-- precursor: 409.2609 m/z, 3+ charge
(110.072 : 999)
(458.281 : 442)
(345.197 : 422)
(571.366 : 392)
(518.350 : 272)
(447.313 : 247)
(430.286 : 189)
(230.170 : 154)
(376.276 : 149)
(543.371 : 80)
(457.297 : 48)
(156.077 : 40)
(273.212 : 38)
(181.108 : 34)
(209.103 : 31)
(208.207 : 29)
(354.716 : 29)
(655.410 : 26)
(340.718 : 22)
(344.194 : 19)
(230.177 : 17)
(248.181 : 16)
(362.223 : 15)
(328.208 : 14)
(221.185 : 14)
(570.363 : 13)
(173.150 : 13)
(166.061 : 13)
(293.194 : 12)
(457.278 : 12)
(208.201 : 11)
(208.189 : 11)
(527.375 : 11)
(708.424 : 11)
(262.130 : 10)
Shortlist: {"(tmt)-DILHAAK(tmt)": "99%"}
Formula: C50[13C]8H98N12[15N]2O14
Precursor error: +1.0 ppm
Organism: Homo sapiens
Precursor neutral mass: 1224.761 Da
Annotated peaks: Imm-H (110.072) | int(HA-CO) (181.108) | int(HA) (209.103) | intact tag (230.170) | y4(2+) (328.208) | b1 (345.197) | b4(2+) (354.716) | y1 (376.276) | a2 (430.286) | y2 (447.313) | b2 (458.281) | y3 (518.350) | a3 (543.371) | b3 (571.366) | y4 (655.410) | b4 (708.424)

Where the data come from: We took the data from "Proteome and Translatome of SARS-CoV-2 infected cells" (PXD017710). The sample was prepared from Homo sapiens. Recorded for this sample: run type: fraction series; material: cells; fraction: 5. Proteins were digested with trypsin. Fragmentation: HCD; instrument: Q Exactive HF.